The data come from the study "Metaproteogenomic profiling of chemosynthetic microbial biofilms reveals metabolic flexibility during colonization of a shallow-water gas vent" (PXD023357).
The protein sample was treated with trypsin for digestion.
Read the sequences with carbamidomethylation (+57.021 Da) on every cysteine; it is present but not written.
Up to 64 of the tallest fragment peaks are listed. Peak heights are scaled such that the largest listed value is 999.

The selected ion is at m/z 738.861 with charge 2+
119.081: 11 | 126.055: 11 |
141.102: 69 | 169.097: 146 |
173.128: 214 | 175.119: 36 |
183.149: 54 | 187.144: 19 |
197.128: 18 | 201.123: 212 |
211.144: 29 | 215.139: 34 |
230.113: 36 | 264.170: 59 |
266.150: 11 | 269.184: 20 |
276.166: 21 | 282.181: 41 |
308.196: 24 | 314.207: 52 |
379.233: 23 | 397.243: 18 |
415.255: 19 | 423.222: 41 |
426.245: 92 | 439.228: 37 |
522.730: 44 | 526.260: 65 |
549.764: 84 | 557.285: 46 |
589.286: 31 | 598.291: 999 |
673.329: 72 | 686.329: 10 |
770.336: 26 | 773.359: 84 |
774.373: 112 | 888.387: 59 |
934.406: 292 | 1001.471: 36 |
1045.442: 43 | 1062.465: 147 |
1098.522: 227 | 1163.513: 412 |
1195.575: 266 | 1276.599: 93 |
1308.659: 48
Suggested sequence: SLITQCTFSYTR
Reliability: 99%
PTMs: only the fixed ones | Chemical formula: C64H101N17O21S | Backbone bonds with an ion: 10 of 11
Matched peaks: 173.13 -> a2 | 175.12 -> y1 | 187.14 -> int. IT-CO | 197.13 -> int. IT-H2O | 201.12 -> b2 | 215.14 -> int. IT | 230.11 -> int. TQ | 276.17 -> y2 | 314.21 -> b3 | 397.24 -> b4-H2O | 415.26 -> b4 | 439.23 -> y3 | 522.73 -> y8-H2O^2+ | 526.26 -> y4 | 673.33 -> y5 | 774.37 -> y6 | 934.41 -> y7 | 1045.44 -> y8-NH3 | 1062.47 -> y8 | 1163.51 -> y9 | 1276.60 -> y10
Further peaks fit a co-eluting peptide: APLPPIDSEMPPGR (2+, m/z 738.88): 169.10 -> b2 | 282.18 -> b3 | 379.23 -> b4 | 426.25 -> y4 | 557.29 -> y5 | 686.33 -> y6 | 773.36 -> y7 | 888.39 -> y8 | 1001.47 -> y9 | 1098.52 -> y10 | 1195.58 -> y11 | 1308.66 -> y12